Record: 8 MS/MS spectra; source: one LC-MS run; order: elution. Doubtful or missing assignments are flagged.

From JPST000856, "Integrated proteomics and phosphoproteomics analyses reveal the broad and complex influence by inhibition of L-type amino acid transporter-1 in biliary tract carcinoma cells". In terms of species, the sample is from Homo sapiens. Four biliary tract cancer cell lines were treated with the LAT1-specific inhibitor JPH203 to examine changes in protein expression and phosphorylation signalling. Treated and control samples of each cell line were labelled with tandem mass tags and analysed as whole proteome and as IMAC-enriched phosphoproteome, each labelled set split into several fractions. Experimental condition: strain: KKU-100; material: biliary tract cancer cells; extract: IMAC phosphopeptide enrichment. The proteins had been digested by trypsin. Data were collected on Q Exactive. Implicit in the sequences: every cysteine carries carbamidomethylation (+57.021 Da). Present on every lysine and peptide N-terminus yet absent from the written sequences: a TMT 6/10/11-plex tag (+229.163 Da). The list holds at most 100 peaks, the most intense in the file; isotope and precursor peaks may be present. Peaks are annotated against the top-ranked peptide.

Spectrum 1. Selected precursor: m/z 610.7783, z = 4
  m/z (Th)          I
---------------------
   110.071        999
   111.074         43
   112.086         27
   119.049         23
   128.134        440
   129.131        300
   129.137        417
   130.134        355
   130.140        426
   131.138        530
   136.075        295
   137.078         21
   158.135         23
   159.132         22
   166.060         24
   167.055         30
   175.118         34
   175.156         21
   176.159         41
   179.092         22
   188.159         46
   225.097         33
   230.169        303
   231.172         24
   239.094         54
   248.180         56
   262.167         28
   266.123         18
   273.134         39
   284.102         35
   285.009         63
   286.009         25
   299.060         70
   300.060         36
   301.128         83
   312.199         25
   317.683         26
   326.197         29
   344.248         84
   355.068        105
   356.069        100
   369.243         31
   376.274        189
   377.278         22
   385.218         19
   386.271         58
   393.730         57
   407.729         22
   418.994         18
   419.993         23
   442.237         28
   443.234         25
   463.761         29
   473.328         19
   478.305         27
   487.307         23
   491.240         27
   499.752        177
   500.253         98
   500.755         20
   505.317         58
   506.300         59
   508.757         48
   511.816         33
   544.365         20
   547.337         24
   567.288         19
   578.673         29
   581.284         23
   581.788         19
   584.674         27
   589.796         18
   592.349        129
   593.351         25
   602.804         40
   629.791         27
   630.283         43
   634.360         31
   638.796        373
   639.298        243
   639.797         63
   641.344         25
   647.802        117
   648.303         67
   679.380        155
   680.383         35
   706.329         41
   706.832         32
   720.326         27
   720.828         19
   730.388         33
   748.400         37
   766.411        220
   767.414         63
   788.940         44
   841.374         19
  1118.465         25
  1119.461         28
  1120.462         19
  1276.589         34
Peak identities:
110.071,H immonium
111.074,H immonium M+1
112.086,R-NH3 immonium
128.134,tag reporter
129.131,tag reporter
129.137,tag reporter
130.134,tag reporter
130.140,tag reporter
131.138,tag reporter
136.075,Y immonium
137.078,Y immonium M+1
225.097,internal-HS
230.169,whole tag
231.172,whole tag M+1
262.167,b2^2+
266.123,internal-HQ
273.134,internal-YH-CO
301.128,internal-YH
317.683,b3-NH3^2+
326.197,b3^2+
376.274,y1
377.278,y1 M+1
386.271,b1
407.729,b4^2+
442.237,b5-H3PO4^2+
443.234,y6-H2O^2+
487.307,y2-H2O
499.752,b6-H3PO4^2+
500.253,b6-H3PO4^2+ M+1
500.755,b6-H3PO4^2+ M+2
505.317,y2
506.300,b2-NH3
581.284,b7-H3PO4^2+
581.788,b7-H3PO4^2+ M+1
592.349,y3
593.351,y3 M+1
634.360,b3-NH3
638.796,b8-H3PO4^2+
639.298,b8-H3PO4^2+ M+1
639.797,b8-H3PO4^2+ M+2
679.380,y4
680.383,y4 M+1
720.326,b9-H3PO4^2+
720.828,b9-H3PO4^2+ M+1
748.400,y5-H2O
766.411,y5
767.414,y5 M+1
1276.589,b8-H3PO4
Call: RHQYS(+79.97)DYDYHSSSEK, high, 99%
Mods: phosphorylation on S5
Precursor error: -2.3 ppm
Species: Homo sapiens

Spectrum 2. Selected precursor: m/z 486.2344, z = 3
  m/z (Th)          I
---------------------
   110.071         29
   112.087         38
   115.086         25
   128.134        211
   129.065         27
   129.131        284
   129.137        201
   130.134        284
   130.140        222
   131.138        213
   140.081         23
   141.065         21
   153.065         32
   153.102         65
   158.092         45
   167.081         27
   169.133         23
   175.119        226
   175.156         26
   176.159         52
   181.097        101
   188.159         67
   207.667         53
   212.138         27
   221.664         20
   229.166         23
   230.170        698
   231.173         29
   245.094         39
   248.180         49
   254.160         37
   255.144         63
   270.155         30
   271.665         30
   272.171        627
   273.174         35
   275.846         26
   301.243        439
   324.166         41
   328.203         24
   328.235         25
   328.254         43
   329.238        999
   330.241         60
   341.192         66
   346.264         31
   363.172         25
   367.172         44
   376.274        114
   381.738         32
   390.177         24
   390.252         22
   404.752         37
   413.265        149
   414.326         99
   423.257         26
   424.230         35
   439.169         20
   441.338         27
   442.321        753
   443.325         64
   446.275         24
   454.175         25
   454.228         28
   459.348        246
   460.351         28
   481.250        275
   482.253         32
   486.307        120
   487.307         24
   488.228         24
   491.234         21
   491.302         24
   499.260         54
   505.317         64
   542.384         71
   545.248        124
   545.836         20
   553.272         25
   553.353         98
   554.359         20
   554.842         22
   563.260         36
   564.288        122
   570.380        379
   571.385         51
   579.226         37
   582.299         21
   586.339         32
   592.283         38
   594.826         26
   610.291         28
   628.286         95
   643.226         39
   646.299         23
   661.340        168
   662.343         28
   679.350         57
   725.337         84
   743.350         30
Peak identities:
112.087,R-NH3 immonium
128.134,tag reporter
129.131,tag reporter
129.137,tag reporter
130.134,tag reporter
130.140,tag reporter
131.138,tag reporter
158.092,y1-NH3
175.119,y1
230.170,whole tag
231.173,whole tag M+1
245.094,internal-PM(+15.99)
254.160,y2-H2O
255.144,y2-NH3
272.171,y2
273.174,y2 M+1
301.243,a1
329.238,b1
330.241,b1 M+1
341.192,y3-H3PO4
414.326,a2
439.169,y3
442.321,b2
443.325,b2 M+1
488.228,y4-H3PO4
542.384,a3
545.248,y5-H3PO4
553.353,b3-NH3
554.359,b3-NH3 M+1
570.380,b3
571.385,b3 M+1
579.226,y5-CH4SO
643.226,y5
Call: VIQPM(+15.99)GM(+15.99)S(+79.97)PR, high, 99%
Mods: oxidation on M5, oxidation on M7 and phosphorylation on S8
Precursor error: -0.3 ppm
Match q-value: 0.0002
Species: Homo sapiens

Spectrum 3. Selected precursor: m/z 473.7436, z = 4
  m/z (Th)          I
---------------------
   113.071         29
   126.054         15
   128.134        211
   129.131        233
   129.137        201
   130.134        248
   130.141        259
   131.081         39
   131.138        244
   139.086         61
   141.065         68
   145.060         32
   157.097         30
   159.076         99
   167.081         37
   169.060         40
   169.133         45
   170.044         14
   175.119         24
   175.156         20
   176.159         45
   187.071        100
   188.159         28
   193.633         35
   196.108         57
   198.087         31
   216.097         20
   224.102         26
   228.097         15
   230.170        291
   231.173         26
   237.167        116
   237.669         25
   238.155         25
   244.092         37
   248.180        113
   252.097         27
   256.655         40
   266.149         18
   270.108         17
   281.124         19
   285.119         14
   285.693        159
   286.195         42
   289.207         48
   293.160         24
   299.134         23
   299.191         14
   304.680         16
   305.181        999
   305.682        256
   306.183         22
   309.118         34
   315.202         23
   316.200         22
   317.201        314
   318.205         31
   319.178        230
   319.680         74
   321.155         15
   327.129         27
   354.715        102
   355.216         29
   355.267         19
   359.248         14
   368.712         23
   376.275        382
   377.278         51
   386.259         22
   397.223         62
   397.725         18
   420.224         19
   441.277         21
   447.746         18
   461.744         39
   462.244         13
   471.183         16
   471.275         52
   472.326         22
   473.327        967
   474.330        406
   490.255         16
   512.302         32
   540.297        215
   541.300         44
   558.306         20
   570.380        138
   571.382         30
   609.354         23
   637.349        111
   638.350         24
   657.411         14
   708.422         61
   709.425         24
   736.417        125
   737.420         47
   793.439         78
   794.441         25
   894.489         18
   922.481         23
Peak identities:
128.134,tag reporter
129.131,tag reporter
129.137,tag reporter
130.134,tag reporter
130.141,tag reporter
131.138,tag reporter
198.087,internal-GTG-H2O
216.097,internal-GTG
230.170,whole tag
231.173,whole tag M+1
237.167,y2^2+
237.669,y2^2+ M+1
244.092,internal-GEG
285.693,y3^2+
286.195,y3^2+ M+1
289.207,a1
317.201,b1
318.205,b1 M+1
359.248,y1-NH3
376.275,y1
377.278,y1 M+1
386.259,a2
471.275,b3
540.297,b4-H3PO4
541.300,b4-H3PO4 M+1
570.380,y3
571.382,y3 M+1
637.349,b5-H3PO4
638.350,b5-H3PO4 M+1
657.411,y4
736.417,b6-H3PO4
737.420,b6-H3PO4 M+1
793.439,b7-H3PO4
794.441,b7-H3PO4 M+1
922.481,b8-H3PO4
Call: SPGS(+79.97)PVGEGTGSPPK, high, 99%
Mods: phosphorylation on S4
Precursor error: -2.2 ppm
Species: Homo sapiens

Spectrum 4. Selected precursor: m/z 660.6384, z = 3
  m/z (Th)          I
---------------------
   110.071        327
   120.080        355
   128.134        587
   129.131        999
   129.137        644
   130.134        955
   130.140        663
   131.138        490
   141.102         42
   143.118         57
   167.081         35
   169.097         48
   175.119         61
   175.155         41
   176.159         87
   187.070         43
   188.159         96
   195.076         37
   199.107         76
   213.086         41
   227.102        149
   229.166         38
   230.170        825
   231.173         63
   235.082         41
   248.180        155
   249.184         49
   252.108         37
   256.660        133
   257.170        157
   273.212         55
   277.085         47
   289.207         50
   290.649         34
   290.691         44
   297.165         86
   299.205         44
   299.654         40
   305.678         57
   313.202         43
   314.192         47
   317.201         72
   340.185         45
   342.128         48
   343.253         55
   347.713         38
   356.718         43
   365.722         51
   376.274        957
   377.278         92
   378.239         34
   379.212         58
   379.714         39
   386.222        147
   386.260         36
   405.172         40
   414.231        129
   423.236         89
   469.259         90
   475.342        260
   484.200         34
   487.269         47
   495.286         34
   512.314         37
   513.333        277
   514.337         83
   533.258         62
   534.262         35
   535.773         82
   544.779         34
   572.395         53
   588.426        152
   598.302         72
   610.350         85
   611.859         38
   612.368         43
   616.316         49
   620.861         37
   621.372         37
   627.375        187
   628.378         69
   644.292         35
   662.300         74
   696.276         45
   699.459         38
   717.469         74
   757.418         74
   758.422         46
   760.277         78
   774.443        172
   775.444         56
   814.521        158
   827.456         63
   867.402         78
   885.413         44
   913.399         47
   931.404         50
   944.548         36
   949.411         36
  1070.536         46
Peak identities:
110.071,H immonium
120.080,F immonium
128.134,tag reporter
129.131,tag reporter
129.137,tag reporter
130.134,tag reporter
130.140,tag reporter
131.138,tag reporter
230.170,whole tag
231.173,whole tag M+1
257.170,y2^2+
289.207,a1
305.678,y3-NH3^2+
314.192,y3^2+
317.201,b1
376.274,y1
377.278,y1 M+1
379.212,y4-NH3^2+
379.714,y4-NH3^2+ M+1
386.222,b2-H3PO4
484.200,b2
513.333,y2
514.337,y2 M+1
533.258,b3-H3PO4
534.262,b3-H3PO4 M+1
610.350,y3-NH3
627.375,y3
628.378,y3 M+1
662.300,b4-H3PO4
696.276,b4-CH4SO
757.418,y4-NH3
758.422,y4-NH3 M+1
760.277,b4
774.443,y4
775.444,y4 M+1
944.548,y6
Call: SS(+79.97)M(+15.99)EM(+15.99)EGIFNHK, fairly high, 95%
Mods: phosphorylation on S2, oxidation on M3 and oxidation on M5
Precursor error: -0.1 ppm
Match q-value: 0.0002
Species: Homo sapiens

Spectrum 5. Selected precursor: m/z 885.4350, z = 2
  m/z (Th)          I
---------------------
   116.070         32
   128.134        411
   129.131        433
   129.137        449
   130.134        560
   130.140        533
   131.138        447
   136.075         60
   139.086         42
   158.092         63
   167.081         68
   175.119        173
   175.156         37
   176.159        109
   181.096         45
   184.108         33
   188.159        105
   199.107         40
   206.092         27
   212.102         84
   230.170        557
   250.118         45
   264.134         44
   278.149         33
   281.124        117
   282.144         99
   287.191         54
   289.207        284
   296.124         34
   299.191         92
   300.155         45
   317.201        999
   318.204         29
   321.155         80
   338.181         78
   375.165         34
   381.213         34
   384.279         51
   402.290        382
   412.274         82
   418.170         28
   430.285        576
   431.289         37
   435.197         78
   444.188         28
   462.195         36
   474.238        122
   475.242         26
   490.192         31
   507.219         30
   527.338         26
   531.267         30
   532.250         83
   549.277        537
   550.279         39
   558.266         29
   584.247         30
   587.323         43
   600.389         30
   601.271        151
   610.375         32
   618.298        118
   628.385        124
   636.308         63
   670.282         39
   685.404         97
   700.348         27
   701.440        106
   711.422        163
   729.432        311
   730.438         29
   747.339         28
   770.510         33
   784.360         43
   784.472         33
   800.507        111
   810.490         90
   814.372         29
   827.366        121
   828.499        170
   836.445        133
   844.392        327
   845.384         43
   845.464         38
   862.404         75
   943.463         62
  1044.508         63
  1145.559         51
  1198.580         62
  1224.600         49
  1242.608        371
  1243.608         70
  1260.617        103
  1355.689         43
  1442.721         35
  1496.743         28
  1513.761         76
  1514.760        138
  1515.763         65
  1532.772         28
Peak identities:
128.134,tag reporter
129.131,tag reporter
129.137,tag reporter
130.134,tag reporter
130.140,tag reporter
131.138,tag reporter
136.075,Y immonium
158.092,y1-NH3
175.119,y1
181.096,internal-PT-H2O
184.108,internal-PN-CO
199.107,internal-PT
212.102,internal-PN
230.170,whole tag
282.144,internal-PTT-H2O
289.207,a1
300.155,internal-PTT
317.201,b1
318.204,b1 M+1
321.155,y2-NH3
338.181,y2
375.165,internal-PNY
402.290,a2
412.274,b2-H2O
430.285,b2
431.289,b2 M+1
435.197,y3-NH3
527.338,b3
531.267,y4-H2O
532.250,y4-NH3
549.277,y4
550.279,y4 M+1
600.389,a4
610.375,b4-H2O
618.298,y5-H3PO4
628.385,b4
701.440,a5
711.422,b5-H2O
729.432,b5
730.438,b5 M+1
747.339,y6-H3PO4
800.507,a6
810.490,b6-H2O
828.499,b6
836.445,precursor-H3PO4^2+
844.392,y7-H3PO4
943.463,y8-H3PO4
1044.508,y9-H3PO4
1145.559,y10-H3PO4
1242.608,y11-H3PO4
1243.608,y11-H3PO4 M+1
1355.689,y12-H3PO4
Call: SLPTTVPES(+79.97)PNYR, high, 99%
Mods: phosphorylation on S9
Precursor error: -2.6 ppm
Species: Homo sapiens

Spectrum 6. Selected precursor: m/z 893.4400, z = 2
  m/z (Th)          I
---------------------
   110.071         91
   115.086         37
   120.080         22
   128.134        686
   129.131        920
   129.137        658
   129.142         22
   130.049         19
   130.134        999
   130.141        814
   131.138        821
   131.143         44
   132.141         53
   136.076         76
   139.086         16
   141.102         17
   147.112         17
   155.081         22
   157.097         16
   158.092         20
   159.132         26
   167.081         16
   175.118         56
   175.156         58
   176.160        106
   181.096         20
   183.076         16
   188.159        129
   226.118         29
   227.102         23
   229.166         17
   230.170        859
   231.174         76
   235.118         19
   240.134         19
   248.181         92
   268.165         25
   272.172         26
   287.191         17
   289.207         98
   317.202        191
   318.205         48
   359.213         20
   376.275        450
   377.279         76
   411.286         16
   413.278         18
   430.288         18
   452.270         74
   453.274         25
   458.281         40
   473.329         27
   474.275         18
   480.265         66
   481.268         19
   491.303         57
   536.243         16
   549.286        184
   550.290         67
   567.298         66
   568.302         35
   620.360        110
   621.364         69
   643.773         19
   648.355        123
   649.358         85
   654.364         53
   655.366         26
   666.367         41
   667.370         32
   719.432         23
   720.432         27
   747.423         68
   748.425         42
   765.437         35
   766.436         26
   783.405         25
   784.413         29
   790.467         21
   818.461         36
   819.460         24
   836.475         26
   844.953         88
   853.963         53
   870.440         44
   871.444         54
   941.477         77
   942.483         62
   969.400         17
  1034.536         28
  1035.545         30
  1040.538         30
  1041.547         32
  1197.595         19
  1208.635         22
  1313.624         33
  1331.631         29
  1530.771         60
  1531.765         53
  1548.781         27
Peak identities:
128.134,tag reporter
129.131,tag reporter
129.137,tag reporter
129.142,tag reporter
130.134,tag reporter
130.141,tag reporter
131.138,tag reporter
131.143,tag reporter
132.141,tag reporter M+1
136.076,Y immonium
230.170,whole tag
231.174,whole tag M+1
289.207,a1
317.202,b1
318.205,b1 M+1
376.275,y1
377.279,y1 M+1
452.270,a2
453.274,a2 M+1
474.275,y2-NH3
480.265,b2
481.268,b2 M+1
491.303,y2
549.286,b3-H3PO4
550.290,b3-H3PO4 M+1
648.355,b4-H3PO4
649.358,b4-H3PO4 M+1
654.364,y3
655.366,y3 M+1
747.423,b5-H3PO4
748.425,b5-H3PO4 M+1
783.405,y4
818.461,b6-H3PO4
819.460,b6-H3PO4 M+1
870.440,y5
941.477,y6
942.483,y6 M+1
1034.536,b8-H3PO4
1035.545,b8-H3PO4 M+1
1040.538,y7
1041.547,y7 M+1
1197.595,b9-H3PO4
1208.635,y9-H3PO4
Call: SYS(+79.97)VVASEYDK, high, 98%
Mods: phosphorylation on S3
Precursor error: +0.8 ppm
Species: Homo sapiens

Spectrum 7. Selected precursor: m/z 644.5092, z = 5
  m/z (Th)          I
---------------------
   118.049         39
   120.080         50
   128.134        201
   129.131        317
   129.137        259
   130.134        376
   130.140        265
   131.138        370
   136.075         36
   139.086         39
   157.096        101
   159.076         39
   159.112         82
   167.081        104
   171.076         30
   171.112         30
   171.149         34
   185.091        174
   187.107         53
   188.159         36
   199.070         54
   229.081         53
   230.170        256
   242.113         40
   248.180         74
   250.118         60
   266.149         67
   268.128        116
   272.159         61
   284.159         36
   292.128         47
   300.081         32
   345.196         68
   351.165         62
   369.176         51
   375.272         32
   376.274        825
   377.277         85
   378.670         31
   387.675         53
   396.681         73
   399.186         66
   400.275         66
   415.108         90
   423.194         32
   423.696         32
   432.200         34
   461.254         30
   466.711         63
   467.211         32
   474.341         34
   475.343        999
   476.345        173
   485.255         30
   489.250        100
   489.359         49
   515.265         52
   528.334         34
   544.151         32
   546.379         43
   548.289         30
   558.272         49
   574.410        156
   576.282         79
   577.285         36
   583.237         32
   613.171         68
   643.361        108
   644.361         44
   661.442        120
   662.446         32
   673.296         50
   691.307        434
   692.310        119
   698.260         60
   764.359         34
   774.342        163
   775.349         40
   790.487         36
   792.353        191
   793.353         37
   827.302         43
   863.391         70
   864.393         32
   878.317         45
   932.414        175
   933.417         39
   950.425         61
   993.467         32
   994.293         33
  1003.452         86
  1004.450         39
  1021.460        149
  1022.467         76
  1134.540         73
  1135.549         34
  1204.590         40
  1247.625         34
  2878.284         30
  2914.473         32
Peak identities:
128.134,tag reporter
129.131,tag reporter
129.137,tag reporter
130.134,tag reporter
130.140,tag reporter
131.138,tag reporter
157.096,internal-PS-CO
159.076,internal-AS
159.112,internal-SV-CO
167.081,internal-PS-H2O
185.091,internal-PS
187.107,internal-SV
230.170,whole tag
266.149,internal-PSV-H2O
272.159,internal-SAI
284.159,internal-PSV
345.196,b1
376.274,y1
377.277,y1 M+1
399.186,internal-PSVD
461.254,a3
475.343,y2
476.345,y2 M+1
489.250,b3
548.289,a4
558.272,b4-H2O
574.410,y3
576.282,b4
577.285,b4 M+1
661.442,y4
662.446,y4 M+1
673.296,b5-H2O
691.307,b5
692.310,b5 M+1
764.359,a6
774.342,b6-H2O
775.349,b6-H2O M+1
790.487,y5
792.353,b6
793.353,b6 M+1
863.391,b7
864.393,b7 M+1
932.414,b8-H2O
933.417,b8-H2O M+1
950.425,b8
993.467,a9
1003.452,b9-H2O
1004.450,b9-H2O M+1
1021.460,b9
1022.467,b9 M+1
1134.540,b10
1135.549,b10 M+1
1204.590,y9-H2O
1247.625,b11
Call: DSGSDTASAIIPSTT(+79.97)PSVDSDDESVVK, low, 45%; DSGSDTASAIIPSTTPSVDS(+79.97)DDESVVK, very low, 20%; DSGSDTASAIIPS(+79.97)TTPSVDSDDESVVK, very low, 15%; DSGSDTASAIIPSTTPS(+79.97)VDSDDESVVK, very low, 10%
Same sequence; the site is what is uncertain.
Species: Homo sapiens

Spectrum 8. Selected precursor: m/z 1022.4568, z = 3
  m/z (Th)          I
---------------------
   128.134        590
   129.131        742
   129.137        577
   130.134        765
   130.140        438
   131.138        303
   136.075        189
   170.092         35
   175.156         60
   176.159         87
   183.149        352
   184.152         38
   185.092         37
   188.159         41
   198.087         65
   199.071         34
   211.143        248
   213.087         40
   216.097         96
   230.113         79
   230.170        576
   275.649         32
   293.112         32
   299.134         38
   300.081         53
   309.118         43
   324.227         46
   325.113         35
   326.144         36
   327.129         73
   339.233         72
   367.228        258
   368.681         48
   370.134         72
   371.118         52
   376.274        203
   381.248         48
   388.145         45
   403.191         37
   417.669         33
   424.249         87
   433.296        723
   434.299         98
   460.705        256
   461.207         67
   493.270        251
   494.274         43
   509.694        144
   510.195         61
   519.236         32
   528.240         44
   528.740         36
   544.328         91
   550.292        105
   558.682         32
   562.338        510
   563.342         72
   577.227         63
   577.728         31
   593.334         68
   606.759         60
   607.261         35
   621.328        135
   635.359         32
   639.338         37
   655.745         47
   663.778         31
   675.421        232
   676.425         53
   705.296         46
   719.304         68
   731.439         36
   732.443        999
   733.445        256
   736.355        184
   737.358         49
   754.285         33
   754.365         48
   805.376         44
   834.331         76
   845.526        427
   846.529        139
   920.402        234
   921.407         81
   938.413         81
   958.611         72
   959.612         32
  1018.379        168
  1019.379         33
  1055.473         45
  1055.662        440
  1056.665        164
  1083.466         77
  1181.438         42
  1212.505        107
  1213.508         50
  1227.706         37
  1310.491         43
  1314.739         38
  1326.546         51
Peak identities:
128.134,tag reporter
129.131,tag reporter
129.137,tag reporter
130.134,tag reporter
130.140,tag reporter
131.138,tag reporter
136.075,Y immonium
183.149,internal-PL-CO
184.152,internal-PL-CO M+1
185.092,internal-DP-CO
198.087,internal-NT-H2O
211.143,internal-PL
213.087,internal-DP
216.097,internal-NT
230.113,internal-TQ
230.170,whole tag
275.649,b4-H3PO4^2+
293.112,internal-YE
324.227,internal-PLL
339.233,a1
367.228,b1
368.681,b6-H3PO4^2+
376.274,y1
381.248,internal-PLLG
388.145,internal-QSGD
417.669,b6^2+
424.249,b2
433.296,y2
434.299,y2 M+1
493.270,b3-H3PO4
494.274,b3-H3PO4 M+1
509.694,b8-H3PO4^2+
510.195,b8-H3PO4^2+ M+1
544.328,y3-H2O
550.292,b4-H3PO4
558.682,b8^2+
562.338,y3
563.342,y3 M+1
621.328,b5-H3PO4
655.745,b10-H3PO4^2+
675.421,y4
676.425,y4 M+1
719.304,b5
732.443,y5
733.445,y5 M+1
736.355,b6-H3PO4
737.358,b6-H3PO4 M+1
834.331,b6
845.526,y6
846.529,y6 M+1
958.611,y7
959.612,y7 M+1
1018.379,b8-H3PO4
1019.379,b8-H3PO4 M+1
1055.662,y8
1056.665,y8 M+1
1181.438,b9-H3PO4
1227.706,y10
1310.491,b10-H3PO4
1314.739,y11
Call: HGS(+79.97)GADS(+79.97)DYENTQSGDPLLGLEGK, fairly high, 95%
Mods: phosphorylation on S3 and phosphorylation on S7
Precursor error: +0.5 ppm
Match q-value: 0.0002
Species: Homo sapiens